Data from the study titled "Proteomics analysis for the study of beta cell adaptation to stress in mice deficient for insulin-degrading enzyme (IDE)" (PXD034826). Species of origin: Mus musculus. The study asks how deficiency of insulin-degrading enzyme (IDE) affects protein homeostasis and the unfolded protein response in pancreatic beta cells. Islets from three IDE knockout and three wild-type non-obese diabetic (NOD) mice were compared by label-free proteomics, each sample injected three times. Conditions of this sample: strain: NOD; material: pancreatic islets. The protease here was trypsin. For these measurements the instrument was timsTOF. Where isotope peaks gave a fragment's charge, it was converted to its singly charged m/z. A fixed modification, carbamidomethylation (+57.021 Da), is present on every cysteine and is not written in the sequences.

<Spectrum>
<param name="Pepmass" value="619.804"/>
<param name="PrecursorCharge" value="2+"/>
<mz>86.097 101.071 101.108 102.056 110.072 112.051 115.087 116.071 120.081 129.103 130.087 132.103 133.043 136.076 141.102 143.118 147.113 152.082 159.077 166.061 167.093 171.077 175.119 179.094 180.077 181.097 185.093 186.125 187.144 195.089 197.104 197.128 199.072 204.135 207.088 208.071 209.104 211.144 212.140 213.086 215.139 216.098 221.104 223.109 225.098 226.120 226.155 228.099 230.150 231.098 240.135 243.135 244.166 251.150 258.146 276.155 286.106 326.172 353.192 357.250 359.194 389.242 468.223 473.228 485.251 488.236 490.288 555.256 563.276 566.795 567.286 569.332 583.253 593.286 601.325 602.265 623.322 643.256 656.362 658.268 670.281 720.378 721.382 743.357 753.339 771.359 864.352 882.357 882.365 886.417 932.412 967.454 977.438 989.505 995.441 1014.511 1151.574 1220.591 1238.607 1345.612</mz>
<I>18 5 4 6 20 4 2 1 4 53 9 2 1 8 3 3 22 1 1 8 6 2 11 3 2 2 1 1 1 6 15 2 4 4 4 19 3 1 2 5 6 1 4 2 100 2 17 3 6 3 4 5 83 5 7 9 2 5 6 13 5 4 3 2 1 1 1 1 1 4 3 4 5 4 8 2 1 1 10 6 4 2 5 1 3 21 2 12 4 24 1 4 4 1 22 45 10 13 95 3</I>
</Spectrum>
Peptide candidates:
1. SHKDDSPDLPK (confidence 99%)
Formula: C52H83N15O20 | Calculated mass: 1237.5939 Da | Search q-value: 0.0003 | Measured neutral mass: 1237.593 Da
Fragment ions: y1 (147.11) | y2 (244.17) | y3 (357.25) | y5 (569.33) | y6 (656.36) | y8 (886.42) | y9 (1014.51) | y10 (1151.57) | b2 (225.10) | b3 (353.19) | b4 (468.22) | b5 (583.25) | b6 (670.28) | b8 (882.36) | b9 (995.44) | y1-H2O (129.10) | y1-NH3 (130.09) | y2-H2O (226.16) | y10-H2O++ (567.29) | b2-H2O (207.09) | b8-H2O (864.35) | b9-H2O (977.44) | a2 (197.10) | a5 (555.26) | a9 (967.45) | precursor (1238.61) | SP internal (185.09) | LP internal (211.14) | PD internal (213.09) | PDL internal (326.17) | imm L/I (86.10) | imm K (101.11) | imm H (110.07)